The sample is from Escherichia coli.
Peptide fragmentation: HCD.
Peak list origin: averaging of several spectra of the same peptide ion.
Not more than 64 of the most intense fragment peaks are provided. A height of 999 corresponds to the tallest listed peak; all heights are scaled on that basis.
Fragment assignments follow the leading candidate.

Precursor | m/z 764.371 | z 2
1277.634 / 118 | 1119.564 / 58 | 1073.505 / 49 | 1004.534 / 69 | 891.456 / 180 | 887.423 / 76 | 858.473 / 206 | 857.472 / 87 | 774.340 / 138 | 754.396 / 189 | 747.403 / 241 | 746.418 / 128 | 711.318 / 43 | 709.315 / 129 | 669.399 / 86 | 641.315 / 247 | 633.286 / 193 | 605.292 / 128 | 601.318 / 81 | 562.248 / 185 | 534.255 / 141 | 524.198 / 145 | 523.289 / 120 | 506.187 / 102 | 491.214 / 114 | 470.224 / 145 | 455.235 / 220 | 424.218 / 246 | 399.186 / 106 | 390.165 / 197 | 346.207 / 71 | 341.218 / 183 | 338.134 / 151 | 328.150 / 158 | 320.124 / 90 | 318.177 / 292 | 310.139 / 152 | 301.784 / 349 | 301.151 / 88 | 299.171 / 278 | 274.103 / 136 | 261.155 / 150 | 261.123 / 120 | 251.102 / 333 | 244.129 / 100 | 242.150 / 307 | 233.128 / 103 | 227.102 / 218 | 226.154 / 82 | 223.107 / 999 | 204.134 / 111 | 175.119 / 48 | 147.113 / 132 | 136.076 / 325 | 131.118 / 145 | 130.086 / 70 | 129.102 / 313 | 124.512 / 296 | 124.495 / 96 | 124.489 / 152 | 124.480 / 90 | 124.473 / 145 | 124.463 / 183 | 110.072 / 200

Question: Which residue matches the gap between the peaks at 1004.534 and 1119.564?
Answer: Gap of 115.030 observed, consistent with residue mass 115.027 for aspartate (D).

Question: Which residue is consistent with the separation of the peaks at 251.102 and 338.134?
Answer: Gap: 87.032 | Match: serine (S) | Residue mass: 87.032

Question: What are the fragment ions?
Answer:
* 110.072 = Imm-H
* 129.102 = y1-H2O
* 130.086 = y1-NH3
* 136.076 = Imm-Y
* 147.113 = y1
* 204.134 = y2
* 223.107 = a2
* 251.102 = b2
* 274.103 = internal SAD
* 301.151 = y3-NH3
* 310.139 = a3
* 318.177 = y3
* 320.124 = b3-H2O
* 338.134 = b3
* 455.235 = y4
* 506.187 = b5-H2O
* 524.198 = b5
* 641.315 = y5
* 754.396 = y6
* 774.340 = b7
* 887.423 = b8
* 891.456 = y7
* 1004.534 = y8
* 1073.505 = b9
* 1119.564 = y9
* 1277.634 = y11

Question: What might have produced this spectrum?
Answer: SYSADIHLWHNGK
Conf.: 99%